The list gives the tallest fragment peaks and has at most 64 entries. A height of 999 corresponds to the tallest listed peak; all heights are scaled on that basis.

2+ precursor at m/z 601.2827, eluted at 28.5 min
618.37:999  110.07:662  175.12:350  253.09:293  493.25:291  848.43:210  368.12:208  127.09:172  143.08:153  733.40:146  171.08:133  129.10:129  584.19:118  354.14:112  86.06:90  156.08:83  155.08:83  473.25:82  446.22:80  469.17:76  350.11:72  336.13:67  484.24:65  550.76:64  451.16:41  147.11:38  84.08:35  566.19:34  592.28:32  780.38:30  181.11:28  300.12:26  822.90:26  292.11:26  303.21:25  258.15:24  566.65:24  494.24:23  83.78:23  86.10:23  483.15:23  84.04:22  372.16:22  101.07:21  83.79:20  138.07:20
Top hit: TDHDDPAFKR
Conf.: high
Next best: -
Formula: C51H76N16O18
Theoretical neutral mass: 1200.5523 Da
Precursor mass error: -1.2 ppm
Share of listed intensity explained: 72%
Backbone bonds with an ion: 7 of 9
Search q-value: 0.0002
Protein match: Cartilage intermediate layer protein 2 (CILP2, Q8IUL8)
Organism: Homo sapiens
Measured neutral mass: 1200.551 Da
What each peak is:
- 84.08: Imm-K-17
- 110.07: Imm-H
- 175.12: y1
- 253.09: internal DH
- 303.21: y2
- 336.13: b3-18
- 354.14: b3
- 368.12: internal DHD
- 451.16: b4-18
- 469.17: b4
- 483.15: internal DHDD
- 484.24: y8-18^2+
- 493.25: y8^2+
- 550.76: y9^2+
- 566.19: b5-18
- 584.19: b5
- 592.28: parent-18^2+
- 618.37: y5
- 733.40: y6
- 848.43: y7

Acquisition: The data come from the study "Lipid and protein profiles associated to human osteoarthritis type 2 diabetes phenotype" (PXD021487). This sample is of Homo sapiens origin. Sample details: material: cartilage; clinical group: osteoarthritis. Digested with trypsin. Which instrument and fragmentation? Q Exactive and HCD.